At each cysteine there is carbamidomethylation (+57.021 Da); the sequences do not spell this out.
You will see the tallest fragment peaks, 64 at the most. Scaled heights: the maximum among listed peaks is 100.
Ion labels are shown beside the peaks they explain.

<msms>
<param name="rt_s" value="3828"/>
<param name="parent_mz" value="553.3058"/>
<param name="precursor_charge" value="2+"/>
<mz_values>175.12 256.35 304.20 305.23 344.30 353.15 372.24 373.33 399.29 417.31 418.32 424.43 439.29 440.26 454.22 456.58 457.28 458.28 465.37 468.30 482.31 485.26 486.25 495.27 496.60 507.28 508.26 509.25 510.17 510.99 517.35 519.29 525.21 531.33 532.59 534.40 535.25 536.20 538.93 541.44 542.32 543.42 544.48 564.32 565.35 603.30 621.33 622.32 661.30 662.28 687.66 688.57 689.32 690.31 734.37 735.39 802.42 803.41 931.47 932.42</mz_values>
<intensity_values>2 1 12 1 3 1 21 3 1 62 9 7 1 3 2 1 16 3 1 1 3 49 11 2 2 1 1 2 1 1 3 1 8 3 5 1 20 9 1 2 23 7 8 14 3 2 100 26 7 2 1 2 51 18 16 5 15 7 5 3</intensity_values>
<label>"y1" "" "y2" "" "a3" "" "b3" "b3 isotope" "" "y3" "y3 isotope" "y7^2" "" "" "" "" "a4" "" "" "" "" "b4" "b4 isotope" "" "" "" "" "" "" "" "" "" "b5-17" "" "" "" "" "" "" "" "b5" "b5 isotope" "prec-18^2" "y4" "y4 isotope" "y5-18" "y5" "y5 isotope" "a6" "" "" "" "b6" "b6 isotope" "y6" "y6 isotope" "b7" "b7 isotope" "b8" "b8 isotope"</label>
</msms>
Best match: [-17.0265]-QFLLGFLER [confident]
Calculated mass: 1104.5968 Da
Intensity explained: 86%
Bonds covered: 7 of 8
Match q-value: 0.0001
From protein: Carboxypeptidase (CHLRE_09g414800v5, A0A2K3DFV8)
Organism: Chlamydomonas reinhardtii
Measured neutral mass: 1104.597 Da
Stretches of unproven order: Q1-F2

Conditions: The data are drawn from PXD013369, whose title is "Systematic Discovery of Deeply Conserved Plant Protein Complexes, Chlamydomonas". Sample source (organism): Chlamydomonas reinhardtii. Sample conditions: run type: fraction series; material: whole cells; fraction: 50. Protease used: trypsin. These are CID spectra. Fragment tolerance: 0.5 m/z.